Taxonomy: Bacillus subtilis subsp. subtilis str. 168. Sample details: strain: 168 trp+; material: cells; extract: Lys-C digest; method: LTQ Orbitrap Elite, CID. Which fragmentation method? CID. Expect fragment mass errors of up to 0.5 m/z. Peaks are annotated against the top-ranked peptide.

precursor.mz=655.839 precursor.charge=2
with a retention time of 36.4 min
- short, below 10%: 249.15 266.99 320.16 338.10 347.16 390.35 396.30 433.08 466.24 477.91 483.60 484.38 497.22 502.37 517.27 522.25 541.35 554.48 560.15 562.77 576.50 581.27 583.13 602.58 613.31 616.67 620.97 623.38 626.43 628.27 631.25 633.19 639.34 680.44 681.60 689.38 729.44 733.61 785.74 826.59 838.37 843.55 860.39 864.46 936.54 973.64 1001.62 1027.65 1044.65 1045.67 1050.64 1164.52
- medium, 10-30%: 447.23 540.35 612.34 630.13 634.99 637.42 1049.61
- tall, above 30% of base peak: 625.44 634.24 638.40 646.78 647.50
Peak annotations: 390.35 is y3, 447.23 is y4, 689.38 is y6, 860.39 is y7, 973.64 is y8, 1044.65 is y9, 266.99 is b2, 338.10 is b3, 864.46 is b7, 1049.61 is b9, 249.15 is b2-18, 320.16 is b3-18, 646.78 is p-18^2, 1045.67 is y9 iso1, 1050.64 is b9 iso1
Interpretation: EHALK[Carbamyl]ELGQDK
Estimated confidence: 0.90
Modified residues: carbamylation on K5; Chemical formula: C55H91N17O20; Monoisotopic mass: 1309.6626 Da; Explained intensity: 24%; Bonds covered: 7 of 10; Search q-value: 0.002; Species: Bacillus subtilis; Measured neutral mass: 1309.663 Da